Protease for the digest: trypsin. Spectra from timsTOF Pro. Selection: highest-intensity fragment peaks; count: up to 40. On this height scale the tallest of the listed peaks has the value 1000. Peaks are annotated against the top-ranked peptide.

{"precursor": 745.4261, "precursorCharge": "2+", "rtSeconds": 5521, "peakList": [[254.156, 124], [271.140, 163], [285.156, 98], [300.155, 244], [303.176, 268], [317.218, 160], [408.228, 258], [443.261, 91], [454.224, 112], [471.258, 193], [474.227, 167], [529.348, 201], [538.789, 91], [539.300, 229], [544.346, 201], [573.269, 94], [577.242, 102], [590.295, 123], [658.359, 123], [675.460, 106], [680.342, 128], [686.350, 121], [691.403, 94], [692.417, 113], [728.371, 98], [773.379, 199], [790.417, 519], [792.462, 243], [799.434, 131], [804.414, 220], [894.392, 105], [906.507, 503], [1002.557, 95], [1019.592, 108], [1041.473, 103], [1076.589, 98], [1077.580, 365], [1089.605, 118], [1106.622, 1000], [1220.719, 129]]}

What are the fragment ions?
271.140  b3
317.218  y3
443.261  a5
454.224  b5-17
471.258  b5
544.346  y5
792.462  y7
799.434  b8
906.507  y8
1002.557  y9-17
1019.592  y9
1089.605  y10-17
1106.622  y10

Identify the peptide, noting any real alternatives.
1. GNVLSLNTFNILGK | very high, 99%

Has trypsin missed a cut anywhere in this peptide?
The peptide contains none.

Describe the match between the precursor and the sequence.
The computed m/z is 745.4223; the error is therefore +5.1 ppm.

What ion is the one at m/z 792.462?
mz=792.462; ion=y7; description=the last 7 residues (TFNILGK), charge 1+

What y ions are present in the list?
y3, y5, y7, y8, y9 and y10.